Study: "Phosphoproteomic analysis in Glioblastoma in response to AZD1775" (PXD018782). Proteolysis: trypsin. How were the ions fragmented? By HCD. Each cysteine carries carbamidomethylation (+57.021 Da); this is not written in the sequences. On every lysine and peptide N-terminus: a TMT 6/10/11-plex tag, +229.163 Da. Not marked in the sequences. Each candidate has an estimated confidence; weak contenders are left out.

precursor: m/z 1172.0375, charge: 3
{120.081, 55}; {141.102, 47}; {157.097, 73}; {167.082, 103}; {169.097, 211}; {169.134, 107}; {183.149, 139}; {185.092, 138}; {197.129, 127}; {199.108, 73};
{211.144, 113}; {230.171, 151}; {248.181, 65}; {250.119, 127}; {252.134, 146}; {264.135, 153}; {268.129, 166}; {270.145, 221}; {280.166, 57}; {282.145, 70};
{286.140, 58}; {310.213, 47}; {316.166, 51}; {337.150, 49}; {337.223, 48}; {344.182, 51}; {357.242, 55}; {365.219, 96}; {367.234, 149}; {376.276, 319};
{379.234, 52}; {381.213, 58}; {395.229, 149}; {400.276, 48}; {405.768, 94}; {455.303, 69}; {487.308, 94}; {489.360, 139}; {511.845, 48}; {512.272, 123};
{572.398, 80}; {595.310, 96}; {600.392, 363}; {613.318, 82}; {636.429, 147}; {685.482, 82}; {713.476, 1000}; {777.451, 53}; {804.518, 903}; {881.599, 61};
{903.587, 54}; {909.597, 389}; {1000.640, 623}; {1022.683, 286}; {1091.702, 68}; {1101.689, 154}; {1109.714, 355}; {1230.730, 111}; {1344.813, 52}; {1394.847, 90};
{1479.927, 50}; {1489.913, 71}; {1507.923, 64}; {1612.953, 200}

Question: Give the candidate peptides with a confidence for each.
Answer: {"LGSLLPVLSPTSLPSPLPATLETPVPAFLK": 0.99}

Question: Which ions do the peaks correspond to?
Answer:
| m/z | ion |
|---|---|
| 376.276 | y1 |
| 489.360 | y2 |
| 636.429 | y3 |
| 804.518 | y5 |
| 903.587 | y6 |
| 1000.640 | y7 |
| 1101.689 | y8 |
| 1230.730 | y9 |
| 1612.953 | y13 |
| 400.276 | b2 |
| 487.308 | b3 |
| 600.392 | b4 |
| 713.476 | b5 |
| 909.597 | b7 |
| 1022.683 | b8 |
| 1109.714 | b9 |
| 1394.847 | b12 |
| 1507.923 | b13 |
| 1091.702 | b9-18 |
| 1489.913 | b13-18 |
| 572.398 | a4 |
| 685.482 | a5 |
| 881.599 | a7 |
| 1479.927 | a13 |
| 141.102 | internal-PA-28 |
| 157.097 | internal-SP-28 |
| 167.082 | internal-SP-18 |
| 169.097 | internal-PA |
| 169.134 | internal-PV-28 |
| 183.149 | internal-LP-28 |
| 185.092 | internal-SP |
| 197.129 | internal-PV |
| 199.108 | internal-PT |
| 211.144 | internal-LP |
| 252.134 | internal-PAT-18 |
| 264.135 | internal-PSP-18 |
| 268.129 | internal-SPT-18 |
| 270.145 | internal-PAT |
| 282.145 | internal-PSP |
| 286.140 | internal-SPT |
| 310.213 | internal-LPV |
| 316.166 | internal-PAF |
| 344.182 | internal-TLE |
| 365.219 | internal-PVPA |
| 379.234 | internal-PLPA |
| 395.229 | internal-LPSP |
| 512.272 | internal-PATLE |
| 613.318 | internal-PATLET |
| 120.081 | immonium F |
| 230.171 | cleaved tag |